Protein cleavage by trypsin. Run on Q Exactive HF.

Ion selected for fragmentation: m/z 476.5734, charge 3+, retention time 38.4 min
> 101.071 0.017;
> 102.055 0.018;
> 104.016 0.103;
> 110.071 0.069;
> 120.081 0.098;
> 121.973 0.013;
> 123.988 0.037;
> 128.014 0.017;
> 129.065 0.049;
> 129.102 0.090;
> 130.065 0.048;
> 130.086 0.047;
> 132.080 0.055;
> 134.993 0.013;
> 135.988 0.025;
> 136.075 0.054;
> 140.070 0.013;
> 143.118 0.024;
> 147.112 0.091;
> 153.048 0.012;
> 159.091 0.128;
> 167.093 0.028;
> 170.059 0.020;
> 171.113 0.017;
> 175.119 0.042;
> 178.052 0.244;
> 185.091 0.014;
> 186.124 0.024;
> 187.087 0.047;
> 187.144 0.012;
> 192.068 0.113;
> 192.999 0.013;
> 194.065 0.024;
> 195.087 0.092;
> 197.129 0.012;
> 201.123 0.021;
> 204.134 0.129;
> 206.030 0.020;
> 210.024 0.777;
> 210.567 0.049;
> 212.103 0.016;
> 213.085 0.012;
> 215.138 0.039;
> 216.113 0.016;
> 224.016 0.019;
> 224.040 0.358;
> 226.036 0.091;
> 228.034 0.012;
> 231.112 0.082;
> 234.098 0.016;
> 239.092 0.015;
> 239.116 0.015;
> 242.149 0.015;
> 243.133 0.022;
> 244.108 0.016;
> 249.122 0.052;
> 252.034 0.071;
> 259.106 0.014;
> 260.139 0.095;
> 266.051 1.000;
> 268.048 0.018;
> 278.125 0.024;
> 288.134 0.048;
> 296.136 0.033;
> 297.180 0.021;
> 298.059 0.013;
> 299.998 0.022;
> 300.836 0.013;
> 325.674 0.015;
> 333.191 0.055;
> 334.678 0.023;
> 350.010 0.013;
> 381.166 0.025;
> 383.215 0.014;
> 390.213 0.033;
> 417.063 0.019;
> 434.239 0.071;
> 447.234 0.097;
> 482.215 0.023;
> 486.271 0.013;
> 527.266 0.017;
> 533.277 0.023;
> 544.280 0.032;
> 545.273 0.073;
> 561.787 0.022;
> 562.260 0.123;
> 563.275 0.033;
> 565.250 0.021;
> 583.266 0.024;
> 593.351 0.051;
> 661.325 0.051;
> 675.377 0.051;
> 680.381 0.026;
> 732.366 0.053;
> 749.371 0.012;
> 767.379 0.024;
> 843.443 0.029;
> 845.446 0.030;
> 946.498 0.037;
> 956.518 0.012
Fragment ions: 147.11 (y1 +K) | 204.13 (y2 +G) | 390.21 (y3 +W) | 447.23 (y4 +G) | 562.26 (y5 +D) | 661.33 (y6 +V) | 732.37 (y7 +A) | 845.45 (y8 +L) | 946.50 (y9 +T) | 288.13 (b2 +TW) | 482.22 (b4 +GH) | 583.27 (b5 +T) | 767.38 (b7 +LA) | 129.10 (y1-H2O) | 130.09 (y1-NH3) | 186.12 (y2-H2O) | 533.28 (y10-H2O^2) | 561.79 (y11-H2O^2) | 565.25 (b5-H2O) | 749.37 (b7-H2O) | 260.14 (a2) | 110.07 (immonium H) | 159.09 (immonium W)
First choice: TWGHTLAVDGWGK
Estimated confidence: very strong
Runners-up: nothing close
Modifications: none
Mass error: -0.7 ppm
Measured neutral mass: 1426.698 Da